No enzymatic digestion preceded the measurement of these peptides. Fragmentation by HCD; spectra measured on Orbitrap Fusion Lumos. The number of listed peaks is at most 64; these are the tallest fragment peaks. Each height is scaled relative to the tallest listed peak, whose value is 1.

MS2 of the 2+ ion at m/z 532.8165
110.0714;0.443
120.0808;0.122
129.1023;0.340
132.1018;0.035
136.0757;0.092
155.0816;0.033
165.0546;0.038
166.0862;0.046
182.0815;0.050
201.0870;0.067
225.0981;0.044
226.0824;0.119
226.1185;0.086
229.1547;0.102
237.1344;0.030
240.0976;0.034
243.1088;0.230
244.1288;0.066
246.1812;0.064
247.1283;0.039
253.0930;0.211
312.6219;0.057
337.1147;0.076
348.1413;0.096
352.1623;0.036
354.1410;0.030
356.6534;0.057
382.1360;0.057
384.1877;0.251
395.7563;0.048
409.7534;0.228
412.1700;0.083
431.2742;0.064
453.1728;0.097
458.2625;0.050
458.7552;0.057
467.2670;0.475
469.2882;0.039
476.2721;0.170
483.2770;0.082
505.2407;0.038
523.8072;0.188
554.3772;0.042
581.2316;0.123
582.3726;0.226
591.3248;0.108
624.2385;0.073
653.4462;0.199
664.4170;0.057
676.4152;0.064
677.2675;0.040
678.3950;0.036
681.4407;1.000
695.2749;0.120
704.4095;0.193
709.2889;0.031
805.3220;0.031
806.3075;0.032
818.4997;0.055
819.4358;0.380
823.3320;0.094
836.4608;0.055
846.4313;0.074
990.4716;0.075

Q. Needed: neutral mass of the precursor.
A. 1063.618 Da. Working: subtract the proton mass 1.00728 from the m/z, then multiply by 2.

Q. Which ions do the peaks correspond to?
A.
m/z 132.1018: y1
m/z 247.1283: y2
m/z 384.1877: y3
m/z 469.2882: b4
m/z 582.3726: b5
m/z 681.4407: b6
m/z 818.4997: b7
m/z 409.7534: b7++
m/z 467.2670: b8++
m/z 664.4170: b6-NH3
m/z 458.2625: b8-H2O++
m/z 458.7552: b8-NH3++
m/z 554.3772: a5
m/z 653.4462: a6
m/z 523.8072: prec-H2O++
m/z 225.0981: internal HD-CO
m/z 237.1344: internal VH
m/z 253.0930: internal HD
m/z 352.1623: internal VHD
m/z 110.0714: immonium H

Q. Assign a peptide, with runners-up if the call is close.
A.
1. QRALLVHDL (confidence 95%)

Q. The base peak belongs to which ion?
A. The ion at m/z 681.4407 is b6, corresponding to the first 6 residues (QRALLV), charge 1+.

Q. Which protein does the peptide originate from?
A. Golgi-specific brefeldin A-resistance guanine nucleotide exchange factor 1 (GBF1, Q92538), residues 1570 to 1578.

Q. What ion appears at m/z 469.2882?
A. The peak at m/z 469.2882 is assigned to b4, which represents the first 4 residues (QRAL), charge 1+.